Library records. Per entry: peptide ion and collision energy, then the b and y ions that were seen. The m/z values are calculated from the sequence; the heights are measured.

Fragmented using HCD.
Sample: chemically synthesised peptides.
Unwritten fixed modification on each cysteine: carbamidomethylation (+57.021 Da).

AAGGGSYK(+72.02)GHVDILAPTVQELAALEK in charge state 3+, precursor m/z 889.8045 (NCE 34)
143.081 ... 260 (b2)
147.113 ... 125 (y1)
200.103 ... 62 (b3)
257.124 ... 64 (b4)
276.155 ... 123 (y2)
314.146 ... 32 (b5)
389.239 ... 88 (y3)
460.277 ... 186 (y4)
531.314 ... 198 (y5)
586.770 ... 189 (b12++)
599.838 ... 325 (y11++)
635.356 ... 107 (y12++)
643.312 ... 108 (b13++)
644.398 ... 196 (y6)
773.440 ... 223 (y7)
805.954 ... 30 (y15++)
821.379 ... 30 (b9)
901.499 ... 332 (y8)
958.438 ... 75 (b10)
1000.567 ... 224 (y9)
1052.586 ... 38 (y19++)
1057.506 ... 109 (b11)
1101.615 ... 201 (y10)
1172.533 ... 331 (b12)
1198.668 ... 999 (y11)
1263.166 ... 44 (y24++)
1269.705 ... 221 (y12)
1285.617 ... 304 (b13)
1382.789 ... 75 (y13)
1398.701 ... 258 (b14)
1469.738 ... 350 (b15)
1610.900 ... 58 (y15)

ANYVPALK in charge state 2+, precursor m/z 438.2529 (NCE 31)
147.113 ... 140 (y1)
186.087 ... 372 (b2)
214.647 ... 20 (y4++)
260.197 ... 130 (y2)
331.234 ... 73 (y3)
349.151 ... 92 (b3)
428.287 ... 999 (y4)
527.355 ... 216 (y5)
545.272 ... 3 (b5)
616.309 ... 10 (b6)
690.419 ... 290 (y6)
804.461 ... 31 (y7)

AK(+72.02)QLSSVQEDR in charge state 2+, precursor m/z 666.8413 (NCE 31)
175.119 ... 263 (y1)
272.160 ... 999 (b2)
290.146 ... 119 (y2)
323.661 ... 2 (y5++)
400.219 ... 402 (b3)
410.693 ... 13 (y7++)
419.188 ... 104 (y3)
513.303 ... 83 (b4)
547.247 ... 229 (y4)
600.335 ... 5 (b5)
631.323 ... 61 (y10++)
646.315 ... 129 (y5)
687.367 ... 11 (b6)
733.348 ... 339 (y6)
820.380 ... 825 (y7)
933.464 ... 719 (y8)
1061.522 ... 914 (y9)

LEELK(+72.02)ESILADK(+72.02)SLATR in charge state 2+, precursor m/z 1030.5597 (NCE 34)
175.119 ... 883 (y1)
243.134 ... 479 (b2)
276.167 ... 95 (y2)
347.204 ... 103 (y3)
372.177 ... 487 (b3)
485.261 ... 78 (b4)
547.320 ... 158 (y5)
747.436 ... 519 (y6)
857.461 ... 300 (b14++)
862.463 ... 238 (y7)
933.500 ... 738 (y8)
1014.535 ... 234 (b8)
1046.584 ... 999 (y9)
1159.668 ... 311 (y10)
1246.700 ... 826 (y11)
1375.743 ... 862 (y12)
1575.859 ... 378 (y13)
1688.943 ... 89 (y14)

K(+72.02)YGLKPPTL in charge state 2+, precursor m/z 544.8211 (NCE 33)
132.102 ... 111 (y1)
233.150 ... 72 (y2)
330.202 ... 244 (y3)
331.697 ... 165 (b5++)
363.231 ... 15 (y7++)
364.187 ... 8 (b2)
380.224 ... 278 (b6++)
421.208 ... 14 (b3)
427.255 ... 999 (y4)
428.750 ... 49 (b7++)
534.292 ... 146 (b4)
662.387 ... 934 (b5)
759.440 ... 218 (b6)
957.540 ... 135 (b8)

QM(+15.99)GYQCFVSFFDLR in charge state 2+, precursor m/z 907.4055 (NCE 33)
175.119 ... 235 (y1)
276.101 ... 91 (b2)
288.203 ... 999 (y2)
333.123 ... 21 (b3)
403.230 ... 85 (y3)
496.186 ... 85 (b4)
550.298 ... 99 (y4)
624.245 ... 26 (b5)
697.367 ... 143 (y5)
784.399 ... 585 (y6)
883.467 ... 331 (y7)
1030.536 ... 393 (y8)
1538.710 ... 73 (y12)

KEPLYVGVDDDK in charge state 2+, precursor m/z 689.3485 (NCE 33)
147.113 ... 541 (y1)
258.145 ... 408 (b2)
262.140 ... 371 (y2)
377.167 ... 117 (y3)
468.282 ... 82 (b4)
492.194 ... 166 (y4)
560.780 ... 174 (y10++)
648.284 ... 752 (y6)
747.352 ... 530 (y7)
787.435 ... 68 (b7)
910.415 ... 566 (y8)
1023.499 ... 172 (y9)
1120.552 ... 999 (y10)
1231.584 ... 91 (b11)
1249.595 ... 111 (y11)